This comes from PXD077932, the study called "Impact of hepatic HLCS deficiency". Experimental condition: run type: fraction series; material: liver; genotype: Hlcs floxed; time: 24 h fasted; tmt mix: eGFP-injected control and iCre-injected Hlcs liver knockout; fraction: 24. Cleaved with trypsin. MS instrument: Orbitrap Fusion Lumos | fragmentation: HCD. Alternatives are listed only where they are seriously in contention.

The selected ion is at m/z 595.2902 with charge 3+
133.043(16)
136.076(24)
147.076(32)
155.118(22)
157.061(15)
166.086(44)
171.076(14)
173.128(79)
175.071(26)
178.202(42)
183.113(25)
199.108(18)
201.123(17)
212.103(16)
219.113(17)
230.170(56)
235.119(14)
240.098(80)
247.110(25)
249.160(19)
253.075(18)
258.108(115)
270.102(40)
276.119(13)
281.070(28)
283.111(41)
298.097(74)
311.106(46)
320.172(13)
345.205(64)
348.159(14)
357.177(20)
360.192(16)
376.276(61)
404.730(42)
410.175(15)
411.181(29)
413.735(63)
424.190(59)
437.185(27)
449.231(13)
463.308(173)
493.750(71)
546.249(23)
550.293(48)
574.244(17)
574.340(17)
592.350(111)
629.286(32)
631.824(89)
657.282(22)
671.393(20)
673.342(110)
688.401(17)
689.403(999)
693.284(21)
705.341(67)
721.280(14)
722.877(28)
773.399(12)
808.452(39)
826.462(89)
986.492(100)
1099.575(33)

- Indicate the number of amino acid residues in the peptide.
  A total of 13 residues.

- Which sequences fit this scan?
  SSTVM[Oxidation]YIC[Carbamidomethyl]HPESK[TMT6plex]
Confidence in the match: 0.99
Other contenders: none in contention

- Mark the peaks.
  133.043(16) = imm. C(cam)
136.076(24) = imm. Y
147.076(32) = a2
155.118(22) = n/a
157.061(15) = b2-H2O
166.086(44) = n/a
171.076(14) = n/a
173.128(79) = int(TV-CO)
175.071(26) = b2
178.202(42) = n/a
183.113(25) = int(TV-H2O)
199.108(18) = n/a
201.123(17) = int(TV)
212.103(16) = n/a
219.113(17) = n/a
230.170(56) = cleaved tag
235.119(14) = int(HP)
240.098(80) = n/a
247.110(25) = int(VM[Oxidation])
249.160(19) = n/a
253.075(18) = n/a
258.108(115) = b3-H2O
270.102(40) = int(C[Carbamidomethyl]H-CO)
276.119(13) = b3
281.070(28) = n/a
283.111(41) = int(M[Oxidation]Y-CO)
298.097(74) = int(C[Carbamidomethyl]H)
311.106(46) = int(M[Oxidation]Y)
320.172(13) = n/a
345.205(64) = y4++
348.159(14) = int(TVM[Oxidation])
357.177(20) = b4-H2O
360.192(16) = n/a
376.276(61) = y1
404.730(42) = y5-H2O++
410.175(15) = int(VM[Oxidation]Y)
411.181(29) = int(IC[Carbamidomethyl]H)
413.735(63) = y5++
424.190(59) = int(M[Oxidation]YI)
437.185(27) = int(YIC[Carbamidomethyl])
449.231(13) = n/a
463.308(173) = y2
493.750(71) = y6++
546.249(23) = n/a
550.293(48) = y7++
574.244(17) = int(YIC[Carbamidomethyl]H)
574.340(17) = y3-H2O
592.350(111) = y3
629.286(32) = n/a
631.824(89) = y8++
657.282(22) = n/a
671.393(20) = y4-H2O
673.342(110) = y9-CH4SO++
688.401(17) = n/a
689.403(999) = y4
693.284(21) = n/a
705.341(67) = y9++
721.280(14) = n/a
722.877(28) = n/a
773.399(12) = n/a
808.452(39) = y5-H2O
826.462(89) = y5
986.492(100) = y6
1099.575(33) = y7

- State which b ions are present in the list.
  b2 and b3.

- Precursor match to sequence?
  We calculate m/z 595.2901, so the error is +0.2 ppm.

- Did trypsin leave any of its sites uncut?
  None.